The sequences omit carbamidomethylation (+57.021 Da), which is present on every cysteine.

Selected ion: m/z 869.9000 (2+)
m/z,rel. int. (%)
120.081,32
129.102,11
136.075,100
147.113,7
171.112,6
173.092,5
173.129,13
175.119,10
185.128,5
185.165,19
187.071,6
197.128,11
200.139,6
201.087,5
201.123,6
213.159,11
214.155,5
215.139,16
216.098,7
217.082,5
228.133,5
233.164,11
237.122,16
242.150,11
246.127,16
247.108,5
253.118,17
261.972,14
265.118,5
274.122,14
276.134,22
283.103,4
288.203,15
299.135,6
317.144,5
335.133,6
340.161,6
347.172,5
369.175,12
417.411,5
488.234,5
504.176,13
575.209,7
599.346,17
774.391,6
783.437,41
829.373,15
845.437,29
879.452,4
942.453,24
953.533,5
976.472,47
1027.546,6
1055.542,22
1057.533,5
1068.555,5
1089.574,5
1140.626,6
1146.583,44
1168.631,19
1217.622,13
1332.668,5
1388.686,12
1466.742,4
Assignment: GEYGN[Deamidated]AGIMAEVEELR
Reliability: 85%
Close rivals: GEYGNAGIMAEVEELR with an M+1 precursor - 15%
The extra dalton could be deamidation or an isotope peak.
PTMs: deamidation on N5 | Theoretical neutral mass: 1737.7880 Da | Taxon: Homo sapiens | Observed mass: 1737.785 Da
Ions assigned, taking the likeliest candidate: y1 175.119, y2 288.203, y6 774.391, y7 845.437, y8 976.472, y9 1089.574, y10 1146.583, y11 1217.622, y12 1332.668, b2 187.071, b5-H2O 504.176, b6-H2O 575.209, internal AGI 242.150, immonium Y 136.075

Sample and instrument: The biological material was derived from Homo sapiens. Sample details: method: SILAC spike-in standard, Q Exactive LC-MS/MS. Proteolysis was carried out with trypsin. Frag. method: HCD.